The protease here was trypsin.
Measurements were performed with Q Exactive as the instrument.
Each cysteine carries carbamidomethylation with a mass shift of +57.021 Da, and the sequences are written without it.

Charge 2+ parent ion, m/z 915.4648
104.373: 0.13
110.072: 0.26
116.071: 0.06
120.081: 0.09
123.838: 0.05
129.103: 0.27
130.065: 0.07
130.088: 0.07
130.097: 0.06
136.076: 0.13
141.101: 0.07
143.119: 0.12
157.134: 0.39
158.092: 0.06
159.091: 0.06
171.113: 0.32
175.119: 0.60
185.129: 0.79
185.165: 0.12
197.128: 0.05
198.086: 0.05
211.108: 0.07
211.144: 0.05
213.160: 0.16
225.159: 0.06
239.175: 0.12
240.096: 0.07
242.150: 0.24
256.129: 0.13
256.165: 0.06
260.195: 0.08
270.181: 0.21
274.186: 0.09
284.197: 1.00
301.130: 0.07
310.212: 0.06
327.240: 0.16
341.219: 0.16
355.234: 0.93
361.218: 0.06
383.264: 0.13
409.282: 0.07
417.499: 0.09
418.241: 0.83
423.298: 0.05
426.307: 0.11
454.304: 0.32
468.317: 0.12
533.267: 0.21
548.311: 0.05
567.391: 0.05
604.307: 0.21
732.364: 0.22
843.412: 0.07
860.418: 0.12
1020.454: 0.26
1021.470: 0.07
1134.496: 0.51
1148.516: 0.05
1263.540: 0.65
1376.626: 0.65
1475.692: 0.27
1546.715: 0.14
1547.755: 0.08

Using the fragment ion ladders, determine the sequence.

At charge 2+, a precursor m/z of 915.4648 gives a neutral mass of 1828.915 Da.

Start at 19.018 (water plus a proton) and follow the y series from the C-terminus:
y1 175.119: +156.101 = R
y2 274.186: +99.067 = V
y3 361.218: +87.032 = S
y4 418.241: +57.023 = G
y5 533.267: +115.026 = D
y6 604.307: +71.040 = A
y7 732.364: +128.057 = Q
y8 860.418: +128.054 = Q
y9 1020.454: +160.036 = C(+57.02)
y10 1134.496: +114.042 = N
y11 1263.540: +129.044 = E
y12 1376.626: +113.086 = L/I
y13 1475.692: +99.066 = V
y14 1546.715: +71.023 = A
From the final y ion to the full peptide (MH+): 283.21 = unidentified residues

b series (read from the N-terminus; start 1.007, a proton):
b2 185.129: +184.122 = possibly A + L/I (order not shown)
b3 284.197: +99.068 = V
b4 355.234: +71.037 = A
b5 454.304: +99.070 = V
b6 567.391: +113.087 = L/I

What the steps support is <184.122>VAVLENCQQADGSVR; they leave the rest open. Read L as L or I.

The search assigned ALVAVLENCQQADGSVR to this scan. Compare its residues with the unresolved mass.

- AL: calculated 184.121, observed 184.122
Peptide mass: 1828.910 Da (calculated).

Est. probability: 99%
Labelled peaks: int(VA-CO) at 143.12, a2 at 157.13, y1-NH3 at 158.09, int(VA) at 171.11, y1 at 175.12, b2 at 185.13, int(LV-CO) at 185.17, int(LV) at 213.16, int(VAV) at 270.18, y2 at 274.19, b3 at 284.20, a4 at 327.24, b4 at 355.23, y3 at 361.22, int(LVAV) at 383.26, y4 at 418.24, a5 at 426.31, b5 at 454.30, y5 at 533.27, b6 at 567.39, y6 at 604.31, y7 at 732.36, y8 at 860.42, y9 at 1020.45, y10 at 1134.50, y11 at 1263.54, y12 at 1376.63, y13 at 1475.69, y14 at 1546.72